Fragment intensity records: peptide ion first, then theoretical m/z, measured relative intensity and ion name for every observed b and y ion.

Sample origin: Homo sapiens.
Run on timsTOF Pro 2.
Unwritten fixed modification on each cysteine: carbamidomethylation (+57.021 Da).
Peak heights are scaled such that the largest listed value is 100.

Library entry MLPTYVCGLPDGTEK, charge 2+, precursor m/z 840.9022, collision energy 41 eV
245.132 : 52.1 = b2
377.203 : 25.7 = y3
434.225 : 45.8 = y4
443.232 : 27.2 = b4
646.304 : 100.0 = y6
705.364 : 24.6 = b6
759.388 : 22.8 = y7
816.410 : 29.6 = y8
976.440 : 70.1 = y9
1035.500 : 13.3 = b9
1075.509 : 32.0 = y10
1238.572 : 17.7 = y11
1339.620 : 21.0 = y12
1436.673 : 32.3 = y13
1549.757 : 27.8 = y14

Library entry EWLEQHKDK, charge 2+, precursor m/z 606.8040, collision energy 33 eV
316.129 : 44.1 = b2
390.235 : 55.3 = y3
655.352 : 87.6 = y5
686.314 : 66.5 = b5
784.395 : 100.0 = y6
897.479 : 11.8 = y7
1066.495 : 60.0 = b8

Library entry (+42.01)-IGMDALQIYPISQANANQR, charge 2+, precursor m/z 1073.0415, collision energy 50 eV
602.300 : 42.5 = y5
643.312 : 100.0 = b6
673.338 : 81.7 = y6
771.371 : 73.3 = b7
801.396 : 84.2 = y7
884.455 : 58.3 = b8
888.428 : 72.5 = y8
1047.518 : 45.8 = b9
1098.565 : 100.0 = y10
1261.628 : 65.0 = y11
1374.712 : 72.5 = y12
1502.771 : 20.8 = y13

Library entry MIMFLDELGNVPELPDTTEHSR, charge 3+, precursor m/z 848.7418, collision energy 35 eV
245.132 : 81.2 = b2
376.172 : 100.0 = b3
471.717 : 78.9 = y8^2+
629.300 : 10.9 = y5
636.325 : 58.8 = b5
641.307 : 34.3 = y11^2+
730.348 : 33.2 = y6
747.863 : 96.0 = y13^2+
751.352 : 30.3 = b6
776.374 : 96.0 = y14^2+
832.916 : 64.6 = y15^2+
880.394 : 23.4 = b7
942.428 : 54.3 = y8
954.950 : 40.6 = y17^2+
993.478 : 48.0 = b8
1011.492 : 97.7 = y18^2+
1050.500 : 28.6 = b9
1085.027 : 37.1 = y19^2+
1150.547 : 50.3 = y20^2+
1164.543 : 14.9 = b10
1489.707 : 50.3 = b13

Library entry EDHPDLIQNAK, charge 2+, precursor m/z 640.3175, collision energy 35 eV
332.193 : 61.3 = y3
382.136 : 100.0 = b3
460.251 : 91.9 = y4
573.336 : 87.9 = y5
594.215 : 58.1 = b5
686.420 : 91.1 = y6
801.446 : 87.1 = y7
820.384 : 83.9 = b7
898.499 : 58.1 = y8
948.442 : 50.8 = b8
1062.485 : 72.6 = b9

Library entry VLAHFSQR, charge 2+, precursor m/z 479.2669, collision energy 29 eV
421.256 : 98.0 = b4
537.278 : 99.0 = y4
674.337 : 91.3 = y5
745.374 : 93.2 = y6
858.458 : 100.0 = y7

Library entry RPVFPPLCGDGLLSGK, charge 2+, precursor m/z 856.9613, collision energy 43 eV
291.166 : 77.9 = y3
353.230 : 42.3 = b3
404.250 : 60.1 = y4
500.298 : 100.0 = b4
517.334 : 63.8 = y5
574.356 : 41.7 = y6
597.351 : 58.3 = b5
689.383 : 52.8 = y7
694.404 : 31.3 = b6
746.404 : 57.7 = y8
807.488 : 56.4 = b7
967.518 : 71.8 = b8
1116.572 : 40.5 = y11
1139.567 : 23.9 = b10
1213.625 : 53.4 = y12
1309.672 : 55.2 = b12
1360.693 : 82.2 = y13
1422.756 : 5.5 = b13

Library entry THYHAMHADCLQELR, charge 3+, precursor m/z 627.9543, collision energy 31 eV
288.203 : 64.4 = y2
402.177 : 51.3 = b3
532.722 : 75.0 = b9^2+
545.304 : 51.3 = y4
571.275 : 59.4 = y9^2+
610.273 : 77.5 = b5
658.388 : 30.0 = y5
669.279 : 83.1 = b11^2+
672.313 : 78.1 = y11^2+
733.309 : 100.0 = b12^2+
741.314 : 69.4 = b6
818.419 : 71.9 = y6
822.375 : 68.1 = y13^2+
933.446 : 80.6 = y7
1004.483 : 56.2 = y8
1141.542 : 31.9 = y9

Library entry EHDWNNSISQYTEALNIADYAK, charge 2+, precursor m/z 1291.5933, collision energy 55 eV
382.136 : 49.1 = b3
567.277 : 52.6 = y5
568.215 : 73.7 = b4
680.361 : 96.5 = y6
794.404 : 92.1 = y7
996.417 : 100.0 = b8